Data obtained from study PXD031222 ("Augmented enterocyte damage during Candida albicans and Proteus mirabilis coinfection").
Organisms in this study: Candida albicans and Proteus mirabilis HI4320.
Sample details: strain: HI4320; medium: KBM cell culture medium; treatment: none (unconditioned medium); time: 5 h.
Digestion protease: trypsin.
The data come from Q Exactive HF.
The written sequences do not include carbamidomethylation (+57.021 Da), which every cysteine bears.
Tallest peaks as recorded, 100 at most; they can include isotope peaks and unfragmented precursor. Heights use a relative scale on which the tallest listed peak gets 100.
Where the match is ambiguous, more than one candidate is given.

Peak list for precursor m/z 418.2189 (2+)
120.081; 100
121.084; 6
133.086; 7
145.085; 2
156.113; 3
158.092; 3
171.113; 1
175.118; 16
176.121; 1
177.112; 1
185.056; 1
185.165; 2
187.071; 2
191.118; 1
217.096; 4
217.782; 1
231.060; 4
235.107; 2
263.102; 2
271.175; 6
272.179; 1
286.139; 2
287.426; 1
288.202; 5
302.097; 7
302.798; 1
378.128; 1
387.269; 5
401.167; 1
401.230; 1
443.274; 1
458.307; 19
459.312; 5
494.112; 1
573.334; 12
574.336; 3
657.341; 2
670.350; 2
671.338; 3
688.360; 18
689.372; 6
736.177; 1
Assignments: [(175.118, "y1"), (288.202, "y2"), (387.269, "y3"), (458.307, "y4"), (573.334, "y5"), (688.360, "y6"), (263.102, "b2"), (378.128, "b3"), (158.092, "y1-NH3"), (271.175, "y2-NH3"), (670.350, "y6-H2O"), (671.338, "y6-NH3"), (235.107, "a2"), (171.113, "int(AV)"), (187.071, "int(DA)"), (231.060, "int(N[+0.9840]D)"), (286.139, "int(DAV)"), (302.097, "int(N[+0.9840]DA)"), (401.167, "int(N[+0.9840]DAV)"), (120.081, "imm F"), (121.084, "imm F isotope"), (176.121, "y1 isotope"), (272.179, "y2-NH3 isotope"), (459.312, "y4 isotope"), (574.336, "y5 isotope")]
Putative IDs:
1) FN[+0.9840]DAVLR (99%)
Chemical formula: C37H58N10O12; Theoretical neutral mass: 834.4236 Da; Intensity explained: 86%; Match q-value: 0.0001; Protein match: Small ribosomal subunit protein bS6 (rpsF, B4F275); Location: 80-86; Neutral mass: 834.423 Da; Order not shown by the fragments: none